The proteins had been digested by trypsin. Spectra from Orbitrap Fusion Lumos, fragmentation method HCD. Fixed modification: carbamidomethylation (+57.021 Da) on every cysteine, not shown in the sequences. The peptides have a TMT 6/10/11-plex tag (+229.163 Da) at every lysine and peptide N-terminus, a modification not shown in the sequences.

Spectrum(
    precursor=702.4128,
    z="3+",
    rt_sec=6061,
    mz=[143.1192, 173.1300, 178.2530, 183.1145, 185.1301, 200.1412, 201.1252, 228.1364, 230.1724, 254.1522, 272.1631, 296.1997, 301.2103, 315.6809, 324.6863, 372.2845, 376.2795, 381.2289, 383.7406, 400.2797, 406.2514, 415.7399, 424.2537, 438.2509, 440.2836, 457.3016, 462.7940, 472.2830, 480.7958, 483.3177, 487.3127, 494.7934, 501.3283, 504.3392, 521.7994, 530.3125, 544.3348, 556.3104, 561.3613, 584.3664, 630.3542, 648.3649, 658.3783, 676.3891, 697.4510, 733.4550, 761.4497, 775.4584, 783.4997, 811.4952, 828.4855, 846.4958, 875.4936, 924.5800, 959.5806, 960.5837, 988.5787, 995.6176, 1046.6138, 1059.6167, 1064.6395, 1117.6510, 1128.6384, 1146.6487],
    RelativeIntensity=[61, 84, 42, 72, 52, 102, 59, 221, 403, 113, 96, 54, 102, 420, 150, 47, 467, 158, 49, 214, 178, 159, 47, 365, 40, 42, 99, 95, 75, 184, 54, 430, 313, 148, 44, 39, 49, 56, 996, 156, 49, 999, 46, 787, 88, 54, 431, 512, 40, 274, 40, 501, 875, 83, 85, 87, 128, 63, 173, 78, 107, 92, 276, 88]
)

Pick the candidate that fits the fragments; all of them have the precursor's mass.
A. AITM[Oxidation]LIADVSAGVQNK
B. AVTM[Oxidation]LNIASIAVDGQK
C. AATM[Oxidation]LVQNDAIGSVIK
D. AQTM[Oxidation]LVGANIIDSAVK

It is B, AVTM[Oxidation]LNIASIAVDGQK. Totals of matched b and y ions: 5 for A, 18 for B, 2 for C and 3 for D.

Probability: 99%
Assigned peaks: y1 +K = 376.28; y2 +Q = 504.34; y3 +G = 561.36; y4 +D = 676.39; y5 +V = 775.46; y6 +A = 846.50; y7 +I = 959.58; y8 +S = 1046.61; y9 +A = 1117.65; b1 +A = 301.21; b2 +V = 400.28; b3 +T = 501.33; b4 +M[Oxidation] = 648.36; b5 +L = 761.45; b6 +N = 875.49; b7 +I = 988.58; b8 +A = 1059.62; b9 +S = 1146.65; y2-NH3 = 487.31; y3-NH3 = 544.33; y4-H2O = 658.38; y6-H2O = 828.49; b3-H2O = 483.32; b4-CH4SO = 584.37; b4-H2O = 630.35; b5-CH4SO = 697.45; b6-CH4SO = 811.50; b7-CH4SO = 924.58; b8-CH4SO = 995.62; b9-H2O = 1128.64; a2 = 372.28; a5 = 733.46; a7 = 960.58; int(VT-CO) = 173.13; int(VT-H2O) = 183.11; int(IA) = 185.13; int(LN-CO) = 200.14; int(VT) = 201.13; int(LN) = 228.14; int(IAS-H2O) = 254.15; int(IAS) = 272.16; whole tag = 230.17